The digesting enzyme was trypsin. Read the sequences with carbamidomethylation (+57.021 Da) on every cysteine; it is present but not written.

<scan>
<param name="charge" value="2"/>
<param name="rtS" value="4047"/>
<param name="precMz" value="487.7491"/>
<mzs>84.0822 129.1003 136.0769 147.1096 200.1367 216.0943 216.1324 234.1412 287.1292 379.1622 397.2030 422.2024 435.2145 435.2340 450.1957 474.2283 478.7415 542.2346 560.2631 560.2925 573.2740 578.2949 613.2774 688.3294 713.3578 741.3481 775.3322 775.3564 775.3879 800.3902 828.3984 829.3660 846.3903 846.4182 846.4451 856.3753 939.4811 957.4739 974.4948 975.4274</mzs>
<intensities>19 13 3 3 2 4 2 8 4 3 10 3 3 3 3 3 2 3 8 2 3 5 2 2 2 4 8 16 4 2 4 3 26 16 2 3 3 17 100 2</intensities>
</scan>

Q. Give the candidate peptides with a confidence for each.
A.
1. KASQYYSK [very strong, 99%]

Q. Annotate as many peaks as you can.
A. 846.3903: y7, 775.3564: y6, 129.1003: y1-18, 397.2030: y3, 234.1412: y2, 560.2631: y4, 578.2949: b5, 828.3984: b7, 741.3481: b6, 287.1292: internal-ASQ, 147.1096: y1, 136.0769: Y immonium, 450.1957: internal-ASQY, 829.3660: y7-17, 216.1324: y2-18, 800.3902: a7, 713.3578: a6, 478.7415: precursor-18^2, 200.1367: b2, 688.3294: y5